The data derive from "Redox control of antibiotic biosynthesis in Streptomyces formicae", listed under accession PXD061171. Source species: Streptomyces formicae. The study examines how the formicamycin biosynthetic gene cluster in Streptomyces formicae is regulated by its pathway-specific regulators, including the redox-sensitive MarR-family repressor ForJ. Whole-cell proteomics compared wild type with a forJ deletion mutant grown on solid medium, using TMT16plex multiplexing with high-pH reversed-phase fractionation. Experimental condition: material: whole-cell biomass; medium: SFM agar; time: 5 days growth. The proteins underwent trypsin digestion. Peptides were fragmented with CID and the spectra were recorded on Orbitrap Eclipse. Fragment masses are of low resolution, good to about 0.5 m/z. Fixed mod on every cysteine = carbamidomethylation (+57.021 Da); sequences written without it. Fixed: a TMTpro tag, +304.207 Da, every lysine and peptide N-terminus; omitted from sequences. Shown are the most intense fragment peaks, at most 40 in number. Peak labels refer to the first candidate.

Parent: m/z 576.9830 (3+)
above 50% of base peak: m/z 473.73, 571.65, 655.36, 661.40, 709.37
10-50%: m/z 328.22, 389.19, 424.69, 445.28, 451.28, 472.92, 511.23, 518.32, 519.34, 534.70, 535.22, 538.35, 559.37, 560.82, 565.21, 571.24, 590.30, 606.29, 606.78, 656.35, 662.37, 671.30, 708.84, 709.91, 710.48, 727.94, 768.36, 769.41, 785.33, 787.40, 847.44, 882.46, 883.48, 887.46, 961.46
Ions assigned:
389.19: y(3)
518.32: y(4)
655.36: y(5)
328.22: y(5)++
768.36: y(6)
882.46: y(7)
535.22: y(8)++
519.34: b(2)
590.30: b(3)
661.40: b(4)
847.44: b(5)
961.46: b(6)
606.78: b(8)++
671.30: b(9)++
571.24: p-H2O+++
662.37: b(4) 13C
Best match: VDAAWNLHELTR (confidence 99%)
Mods: only the fixed ones; Elemental formula: C71[13C]7H122N20[15N]2O22; Precursor error: -0.5 ppm; Explained intensity: 43%; Cleavages seen: 8 of 11; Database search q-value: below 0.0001; Order not fixed by the main ion series: V1-D2, L10-R12